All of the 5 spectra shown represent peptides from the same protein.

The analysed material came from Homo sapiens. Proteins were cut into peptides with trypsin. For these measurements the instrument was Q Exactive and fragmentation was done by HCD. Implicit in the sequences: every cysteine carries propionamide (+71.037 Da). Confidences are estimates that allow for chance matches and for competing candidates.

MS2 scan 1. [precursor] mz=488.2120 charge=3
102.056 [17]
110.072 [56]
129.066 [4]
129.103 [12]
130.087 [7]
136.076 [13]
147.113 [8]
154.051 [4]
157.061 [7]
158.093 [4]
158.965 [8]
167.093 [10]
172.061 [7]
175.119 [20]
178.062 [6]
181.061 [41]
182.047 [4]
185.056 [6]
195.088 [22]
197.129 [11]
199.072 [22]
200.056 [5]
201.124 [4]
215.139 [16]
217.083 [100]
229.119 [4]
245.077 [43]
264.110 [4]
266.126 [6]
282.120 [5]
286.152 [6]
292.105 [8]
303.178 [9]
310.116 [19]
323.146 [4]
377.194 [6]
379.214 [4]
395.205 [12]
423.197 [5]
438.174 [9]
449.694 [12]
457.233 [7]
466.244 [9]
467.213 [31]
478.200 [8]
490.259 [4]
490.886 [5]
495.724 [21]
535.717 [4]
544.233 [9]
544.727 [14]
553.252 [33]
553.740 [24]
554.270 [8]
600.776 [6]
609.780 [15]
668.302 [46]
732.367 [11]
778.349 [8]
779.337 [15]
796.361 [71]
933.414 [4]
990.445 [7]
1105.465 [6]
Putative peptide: DEIDGHQDSYQR
Confidence: 99%
Annotated peaks:
102.056 [17] [imm. E]
110.072 [56] [imm. H]
129.066 [4] [none]
129.103 [12] [none]
130.087 [7] [none]
136.076 [13] [imm. Y]
147.113 [8] [none]
154.051 [4] [none]
157.061 [7] [none]
158.093 [4] [y1-NH3]
158.965 [8] [none]
167.093 [10] [internal GH-CO]
172.061 [7] [none]
175.119 [20] [y1]
178.062 [6] [none]
181.061 [41] [none]
182.047 [4] [none]
185.056 [6] [none]
195.088 [22] [internal GH]
197.129 [11] [none]
199.072 [22] [none]
200.056 [5] [none]
201.124 [4] [internal ID-CO]
215.139 [16] [none]
217.083 [100] [a2]
229.119 [4] [internal ID]
245.077 [43] [b2]
264.110 [4] [none]
266.126 [6] [internal HQ]
282.120 [5] [none]
286.152 [6] [y2-NH3]
292.105 [8] [none]
303.178 [9] [y2]
310.116 [19] [internal DGH]
323.146 [4] [internal GHQ]
377.194 [6] [none]
379.214 [4] [none]
395.205 [12] [none]
423.197 [5] [internal IDGH]
438.174 [9] [internal DGHQ]
449.694 [12] [none]
457.233 [7] [none]
466.244 [9] [y3]
467.213 [31] [y7^2]
478.200 [8] [none]
490.259 [4] [none]
490.886 [5] [none]
495.724 [21] [y8^2]
535.717 [4] [none]
544.233 [9] [y9-H2O^2]
544.727 [14] [y9-NH3^2]
553.252 [33] [none]
553.740 [24] [none]
554.270 [8] [none]
600.776 [6] [y10-H2O^2]
609.780 [15] [y10^2]
668.302 [46] [y5]
732.367 [11] [none]
778.349 [8] [y6-H2O]
779.337 [15] [y6-NH3]
796.361 [71] [y6]
933.414 [4] [y7]
990.445 [7] [y8]
1105.465 [6] [y9]

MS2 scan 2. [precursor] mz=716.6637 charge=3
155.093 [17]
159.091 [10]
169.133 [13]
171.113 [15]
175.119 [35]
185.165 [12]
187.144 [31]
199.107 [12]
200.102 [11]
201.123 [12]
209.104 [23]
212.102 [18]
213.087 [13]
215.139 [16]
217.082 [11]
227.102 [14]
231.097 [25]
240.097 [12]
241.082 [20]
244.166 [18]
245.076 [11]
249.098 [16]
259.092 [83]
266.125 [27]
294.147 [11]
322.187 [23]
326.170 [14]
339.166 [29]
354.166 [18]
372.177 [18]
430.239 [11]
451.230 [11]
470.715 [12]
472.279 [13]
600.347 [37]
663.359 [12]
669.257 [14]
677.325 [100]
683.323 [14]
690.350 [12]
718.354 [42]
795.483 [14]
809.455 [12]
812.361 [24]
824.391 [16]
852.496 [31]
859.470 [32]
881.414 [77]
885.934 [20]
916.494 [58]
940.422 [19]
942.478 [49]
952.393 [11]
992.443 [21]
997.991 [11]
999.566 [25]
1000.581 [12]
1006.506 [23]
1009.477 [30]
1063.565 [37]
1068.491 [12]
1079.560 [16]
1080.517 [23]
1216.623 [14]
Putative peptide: GVM[Oxidation]EHLEQQAQGFPEEFR
Confidence: 99%
Annotated peaks:
155.093 [17] [none]
159.091 [10] [none]
169.133 [13] [none]
171.113 [15] [none]
175.119 [35] [y1]
185.165 [12] [none]
187.144 [31] [none]
199.107 [12] [none]
200.102 [11] [none]
201.123 [12] [none]
209.104 [23] [none]
212.102 [18] [none]
213.087 [13] [none]
215.139 [16] [none]
217.082 [11] [none]
227.102 [14] [none]
231.097 [25] [none]
240.097 [12] [none]
241.082 [20] [none]
244.166 [18] [none]
245.076 [11] [none]
249.098 [16] [none]
259.092 [83] [none]
266.125 [27] [none]
294.147 [11] [none]
322.187 [23] [y2]
326.170 [14] [none]
339.166 [29] [y5^2]
354.166 [18] [none]
372.177 [18] [none]
430.239 [11] [none]
451.230 [11] [y3]
470.715 [12] [b8^2]
472.279 [13] [none]
600.347 [37] [none]
663.359 [12] [none]
669.257 [14] [none]
677.325 [100] [y5]
683.323 [14] [b6]
690.350 [12] [none]
718.354 [42] [none]
795.483 [14] [none]
809.455 [12] [none]
812.361 [24] [b7]
824.391 [16] [y6]
852.496 [31] [none]
859.470 [32] [none]
881.414 [77] [y7]
885.934 [20] [none]
916.494 [58] [none]
940.422 [19] [b8]
942.478 [49] [none]
952.393 [11] [none]
992.443 [21] [y8-NH3]
997.991 [11] [none]
999.566 [25] [none]
1000.581 [12] [none]
1006.506 [23] [none]
1009.477 [30] [y8]
1063.565 [37] [none]
1068.491 [12] [b9]
1079.560 [16] [none]
1080.517 [23] [y9]
1216.623 [14] [none]

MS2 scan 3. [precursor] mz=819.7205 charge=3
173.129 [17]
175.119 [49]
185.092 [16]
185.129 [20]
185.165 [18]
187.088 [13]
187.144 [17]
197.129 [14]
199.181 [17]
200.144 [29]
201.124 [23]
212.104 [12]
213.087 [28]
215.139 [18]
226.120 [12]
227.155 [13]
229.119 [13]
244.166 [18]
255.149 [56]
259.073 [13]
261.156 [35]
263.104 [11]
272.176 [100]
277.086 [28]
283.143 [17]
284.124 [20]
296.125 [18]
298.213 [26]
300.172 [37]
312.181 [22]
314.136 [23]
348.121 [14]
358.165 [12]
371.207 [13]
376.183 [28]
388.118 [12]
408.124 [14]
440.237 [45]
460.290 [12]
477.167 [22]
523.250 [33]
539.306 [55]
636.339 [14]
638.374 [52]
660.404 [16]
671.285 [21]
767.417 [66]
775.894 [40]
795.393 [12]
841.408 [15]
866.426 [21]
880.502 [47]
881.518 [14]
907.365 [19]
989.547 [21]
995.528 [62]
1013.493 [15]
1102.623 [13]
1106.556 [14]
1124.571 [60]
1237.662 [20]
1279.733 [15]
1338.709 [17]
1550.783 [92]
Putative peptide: WLAEM[Oxidation]EMPDTLEDLEVVQHR
Confidence: 90%
Lower-ranked matches: WLAEMEM[Oxidation]PDTLEDLEVVQHR [10%]
The doubt is over which residue is modified.
Annotated peaks for the first candidate:
173.129 [17] [none]
175.119 [49] [y1]
185.092 [16] [internal PD-CO]
185.129 [20] [internal LA]
185.165 [18] [none]
187.088 [13] [none]
187.144 [17] [internal TL-CO]
197.129 [14] [internal TL-H2O]
199.181 [17] [none]
200.144 [29] [none]
201.124 [23] [internal DL-CO]
212.104 [12] [none]
213.087 [28] [internal PD]
215.139 [18] [internal TL]
226.120 [12] [none]
227.155 [13] [none]
229.119 [13] [internal DL]
244.166 [18] [none]
255.149 [56] [none]
259.073 [13] [internal EM[Oxidation]-H2O]
261.156 [35] [none]
263.104 [11] [none]
272.176 [100] [a2]
277.086 [28] [internal EM[Oxidation]]
283.143 [17] [none]
284.124 [20] [none]
296.125 [18] [internal PDT-H2O]
298.213 [26] [none]
300.172 [37] [b2]
312.181 [22] [y2]
314.136 [23] [internal PDT]
348.121 [14] [internal AEM[Oxidation]]
358.165 [12] [none]
371.207 [13] [b3]
376.183 [28] [none]
388.118 [12] [none]
408.124 [14] [internal M[Oxidation]EM]
440.237 [45] [y3]
460.290 [12] [none]
477.167 [22] [internal AEM[Oxidation]E]
523.250 [33] [none]
539.306 [55] [y4]
636.339 [14] [none]
638.374 [52] [y5]
660.404 [16] [none]
671.285 [21] [internal PDTLED]
767.417 [66] [y6]
775.894 [40] [y13^2]
795.393 [12] [none]
841.408 [15] [y14^2]
866.426 [21] [none]
880.502 [47] [y7]
881.518 [14] [none]
907.365 [19] [b7]
989.547 [21] [none]
995.528 [62] [y8]
1013.493 [15] [none]
1102.623 [13] [none]
1106.556 [14] [y9-H2O]
1124.571 [60] [y9]
1237.662 [20] [y10]
1279.733 [15] [none]
1338.709 [17] [y11]
1550.783 [92] [y13]

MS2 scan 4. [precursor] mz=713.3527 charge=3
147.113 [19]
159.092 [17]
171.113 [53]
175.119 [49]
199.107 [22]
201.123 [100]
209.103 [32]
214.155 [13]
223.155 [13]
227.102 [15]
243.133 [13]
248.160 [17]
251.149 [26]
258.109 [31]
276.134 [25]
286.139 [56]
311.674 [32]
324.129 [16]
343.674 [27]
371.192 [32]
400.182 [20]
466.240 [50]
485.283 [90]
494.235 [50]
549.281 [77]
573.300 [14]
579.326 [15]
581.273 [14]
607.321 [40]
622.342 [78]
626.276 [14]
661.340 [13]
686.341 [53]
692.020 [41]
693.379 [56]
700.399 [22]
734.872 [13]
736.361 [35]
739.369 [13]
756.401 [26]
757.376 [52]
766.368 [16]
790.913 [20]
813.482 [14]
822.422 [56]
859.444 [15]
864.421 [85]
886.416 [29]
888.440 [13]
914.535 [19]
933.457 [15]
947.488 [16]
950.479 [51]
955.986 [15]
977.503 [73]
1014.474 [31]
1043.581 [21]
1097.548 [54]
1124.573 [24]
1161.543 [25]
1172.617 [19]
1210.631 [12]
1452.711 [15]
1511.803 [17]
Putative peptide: GLDAHLEQIFQEAHGM[Oxidation]VAR
Confidence: 99%
Annotated peaks:
147.113 [19] [none]
159.092 [17] [none]
171.113 [53] [b2]
175.119 [49] [y1]
199.107 [22] [none]
201.123 [100] [none]
209.103 [32] [none]
214.155 [13] [none]
223.155 [13] [none]
227.102 [15] [none]
243.133 [13] [none]
248.160 [17] [none]
251.149 [26] [none]
258.109 [31] [none]
276.134 [25] [none]
286.139 [56] [b3]
311.674 [32] [y6-CH4SO^2]
324.129 [16] [internal DAH]
343.674 [27] [y6^2]
371.192 [32] [internal LEQ]
400.182 [20] [none]
466.240 [50] [a5]
485.283 [90] [y5-CH4SO]
494.235 [50] [b5]
549.281 [77] [y5]
573.300 [14] [none]
579.326 [15] [a6]
581.273 [14] [y10^2]
607.321 [40] [b6]
622.342 [78] [y6-CH4SO]
626.276 [14] [none]
661.340 [13] [none]
686.341 [53] [y6]
692.020 [41] [precursor-CH4SO^3]
693.379 [56] [y7-CH4SO]
700.399 [22] [none]
734.872 [13] [none]
736.361 [35] [b7]
739.369 [13] [none]
756.401 [26] [none]
757.376 [52] [y7]
766.368 [16] [y13^2]
790.913 [20] [none]
813.482 [14] [none]
822.422 [56] [y8-CH4SO]
859.444 [15] [none]
864.421 [85] [b8]
886.416 [29] [y8]
888.440 [13] [none]
914.535 [19] [none]
933.457 [15] [none]
947.488 [16] [none]
950.479 [51] [y9-CH4SO]
955.986 [15] [none]
977.503 [73] [b9]
1014.474 [31] [y9]
1043.581 [21] [none]
1097.548 [54] [y10-CH4SO]
1124.573 [24] [b10]
1161.543 [25] [y10]
1172.617 [19] [none]
1210.631 [12] [y11-CH4SO]
1452.711 [15] [b13]
1511.803 [17] [none]
Probably mixed in: DIPTNSPELEETLTHTITK, charge 3, m/z 713.70; its peaks: 147.113: y1, 248.160: y2, 700.399: y6, 813.482: y7, 914.535: y8, 1172.617: y10

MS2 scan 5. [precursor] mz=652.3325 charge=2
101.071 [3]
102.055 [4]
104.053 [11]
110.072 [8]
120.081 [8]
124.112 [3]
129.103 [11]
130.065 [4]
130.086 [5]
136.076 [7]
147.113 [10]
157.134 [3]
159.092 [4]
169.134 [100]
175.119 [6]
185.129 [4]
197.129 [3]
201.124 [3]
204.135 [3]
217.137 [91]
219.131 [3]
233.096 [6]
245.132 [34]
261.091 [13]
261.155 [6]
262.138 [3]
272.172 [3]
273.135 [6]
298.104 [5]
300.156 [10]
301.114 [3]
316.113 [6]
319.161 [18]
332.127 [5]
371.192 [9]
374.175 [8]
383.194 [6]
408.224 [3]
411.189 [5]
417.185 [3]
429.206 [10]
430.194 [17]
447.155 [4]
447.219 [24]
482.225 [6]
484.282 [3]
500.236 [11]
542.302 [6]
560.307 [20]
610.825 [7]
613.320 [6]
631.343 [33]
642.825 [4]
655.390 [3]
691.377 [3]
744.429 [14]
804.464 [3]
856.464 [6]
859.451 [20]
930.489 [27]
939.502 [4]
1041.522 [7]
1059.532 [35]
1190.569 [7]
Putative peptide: LMEADIAIQGDK
Confidence: 99%
Annotated peaks:
101.071 [3] [imm. Q]
102.055 [4] [imm. E]
104.053 [11] [imm. M]
110.072 [8] [none]
120.081 [8] [none]
124.112 [3] [none]
129.103 [11] [y1-H2O]
130.065 [4] [none]
130.086 [5] [y1-NH3]
136.076 [7] [none]
147.113 [10] [y1]
157.134 [3] [internal IA-CO]
159.092 [4] [none]
169.134 [100] [none]
175.119 [6] [none]
185.129 [4] [internal IA]
197.129 [3] [none]
201.124 [3] [none]
204.135 [3] [none]
217.137 [91] [a2]
219.131 [3] [none]
233.096 [6] [internal ME-CO]
245.132 [34] [b2]
261.091 [13] [internal ME]
261.155 [6] [none]
262.138 [3] [y2]
272.172 [3] [none]
273.135 [6] [none]
298.104 [5] [internal EAD-H2O]
300.156 [10] [internal ADI]
301.114 [3] [internal QGD]
316.113 [6] [internal EAD]
319.161 [18] [y3]
332.127 [5] [internal MEA]
371.192 [9] [internal ADIA]
374.175 [8] [b3]
383.194 [6] [none]
408.224 [3] [none]
411.189 [5] [none]
417.185 [3] [none]
429.206 [10] [y4-H2O]
430.194 [17] [y4-NH3]
447.155 [4] [internal MEAD]
447.219 [24] [y4]
482.225 [6] [none]
484.282 [3] [none]
500.236 [11] [none]
542.302 [6] [none]
560.307 [20] [y5]
610.825 [7] [none]
613.320 [6] [none]
631.343 [33] [y6]
642.825 [4] [none]
655.390 [3] [none]
691.377 [3] [none]
744.429 [14] [y7]
804.464 [3] [none]
856.464 [6] [none]
859.451 [20] [y8]
930.489 [27] [y9]
939.502 [4] [none]
1041.522 [7] [y10-H2O]
1059.532 [35] [y10]
1190.569 [7] [y11]

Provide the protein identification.
Spectrin beta chain, erythrocytic (SPTB, P11277).